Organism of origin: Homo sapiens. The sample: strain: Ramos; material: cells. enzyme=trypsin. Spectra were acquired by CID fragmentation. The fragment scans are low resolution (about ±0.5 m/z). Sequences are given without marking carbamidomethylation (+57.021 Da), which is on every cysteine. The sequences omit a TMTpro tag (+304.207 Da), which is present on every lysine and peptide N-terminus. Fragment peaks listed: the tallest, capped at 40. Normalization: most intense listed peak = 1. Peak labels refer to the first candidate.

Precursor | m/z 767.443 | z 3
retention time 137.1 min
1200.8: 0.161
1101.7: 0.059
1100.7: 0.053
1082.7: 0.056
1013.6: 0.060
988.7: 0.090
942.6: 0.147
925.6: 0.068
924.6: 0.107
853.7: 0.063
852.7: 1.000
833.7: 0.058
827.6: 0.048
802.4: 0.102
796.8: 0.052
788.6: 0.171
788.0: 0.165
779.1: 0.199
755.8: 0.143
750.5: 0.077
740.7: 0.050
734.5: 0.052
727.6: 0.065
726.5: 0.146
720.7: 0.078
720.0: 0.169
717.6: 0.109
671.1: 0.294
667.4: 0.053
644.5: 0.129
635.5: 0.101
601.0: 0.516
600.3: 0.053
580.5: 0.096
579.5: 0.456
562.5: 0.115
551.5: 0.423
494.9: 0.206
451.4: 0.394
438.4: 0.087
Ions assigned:
- y1 +K, 451.4
- y2 +Q, 579.5
- y3 +F, 726.5
- y4 +T, 827.6
- y5 +D, 942.6
- y6 +A, 1013.6
- y7 +S, 1100.7
- y8^2+ +V, 600.3
- b5^2+, 438.4
- b6 +L, 988.7
- b6^2+, 494.9
- b7 +L, 1101.7
- b7^2+, 551.5
- b8 +V, 1200.8
- b8^2+, 601.0
- b9^2+ +S, 644.5
- b12^2+ +ADT, 788.0
- y2-17, 562.5
- y5-18, 924.6
- y7-18, 1082.7
- b9-18^2+, 635.5
- b10-18^2+, 671.1
- b12-18^2+, 779.1
- b13-18^2+, 852.7
- y2 isotope, 580.5
- y3 isotope, 727.6
- y5-18 isotope, 925.6
Match: ELEQALLVSADTFQK (confidence 0.99)
PTMs: only the fixed ones
Calculated mass: 2299.2921 Da
Matched intensity: 82%
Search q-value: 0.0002
Precursor neutral mass: 2299.307 Da
Residues whose order the peaks leave open: E1-A5